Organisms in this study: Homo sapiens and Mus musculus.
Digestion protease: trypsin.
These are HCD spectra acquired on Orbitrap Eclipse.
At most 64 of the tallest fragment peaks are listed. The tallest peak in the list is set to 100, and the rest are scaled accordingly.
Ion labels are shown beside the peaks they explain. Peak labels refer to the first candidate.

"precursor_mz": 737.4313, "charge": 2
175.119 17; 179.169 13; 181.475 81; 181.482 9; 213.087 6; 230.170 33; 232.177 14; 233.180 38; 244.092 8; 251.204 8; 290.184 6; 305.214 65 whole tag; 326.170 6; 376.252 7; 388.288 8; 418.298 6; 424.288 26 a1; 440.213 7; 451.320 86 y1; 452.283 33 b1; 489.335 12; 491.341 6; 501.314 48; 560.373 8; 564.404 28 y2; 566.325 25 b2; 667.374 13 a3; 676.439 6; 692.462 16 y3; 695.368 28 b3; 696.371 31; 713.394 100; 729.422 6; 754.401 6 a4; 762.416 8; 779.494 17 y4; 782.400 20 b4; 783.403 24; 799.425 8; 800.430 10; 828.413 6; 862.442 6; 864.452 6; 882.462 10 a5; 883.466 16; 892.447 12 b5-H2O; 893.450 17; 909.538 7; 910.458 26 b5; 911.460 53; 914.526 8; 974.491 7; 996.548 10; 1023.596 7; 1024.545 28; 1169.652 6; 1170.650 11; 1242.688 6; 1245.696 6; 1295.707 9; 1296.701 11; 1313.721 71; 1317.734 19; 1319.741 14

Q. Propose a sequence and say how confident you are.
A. (tmtpro)-FNESQIK(tmtpro) - 99%

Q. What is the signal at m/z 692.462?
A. The ion y3 gives the peak at m/z 692.462; it corresponds to the last 3 residues (QIK), charge 1+.